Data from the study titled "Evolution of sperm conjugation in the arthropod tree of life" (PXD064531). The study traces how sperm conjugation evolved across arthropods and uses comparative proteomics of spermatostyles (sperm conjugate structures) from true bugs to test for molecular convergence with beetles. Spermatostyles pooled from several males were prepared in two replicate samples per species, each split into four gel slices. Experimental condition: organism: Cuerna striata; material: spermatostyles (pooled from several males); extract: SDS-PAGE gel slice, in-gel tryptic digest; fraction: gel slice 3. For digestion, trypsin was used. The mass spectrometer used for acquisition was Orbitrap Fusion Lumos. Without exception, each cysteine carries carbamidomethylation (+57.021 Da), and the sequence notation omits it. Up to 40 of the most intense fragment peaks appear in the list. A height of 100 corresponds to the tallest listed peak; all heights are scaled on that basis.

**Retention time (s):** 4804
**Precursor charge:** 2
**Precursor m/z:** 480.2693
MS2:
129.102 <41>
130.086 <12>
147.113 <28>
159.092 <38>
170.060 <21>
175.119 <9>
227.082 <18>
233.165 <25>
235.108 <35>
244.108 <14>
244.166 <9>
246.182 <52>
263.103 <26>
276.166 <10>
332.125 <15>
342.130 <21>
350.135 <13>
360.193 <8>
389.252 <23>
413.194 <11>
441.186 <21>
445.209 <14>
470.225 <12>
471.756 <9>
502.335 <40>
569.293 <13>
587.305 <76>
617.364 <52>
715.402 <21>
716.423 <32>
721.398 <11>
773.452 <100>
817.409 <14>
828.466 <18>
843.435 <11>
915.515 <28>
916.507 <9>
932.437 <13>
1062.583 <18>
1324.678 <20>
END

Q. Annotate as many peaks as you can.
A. 175.119 y1, 276.166 y2, 389.252 y3, 502.335 y4, 617.364 y5, 773.452 y7, 244.108 b2, 471.756 p-NH3^2, 159.092 imm. W

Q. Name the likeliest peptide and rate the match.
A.
1) WGVDLITR (prob. 99%)
Probable second peptide in the scan: IFDFSLKPEDVK [z=3] - 147.113 y1, 246.182 y2, 587.305 y5, 715.402 y6, 915.515 y8, 1062.583 y9, 1324.678 y11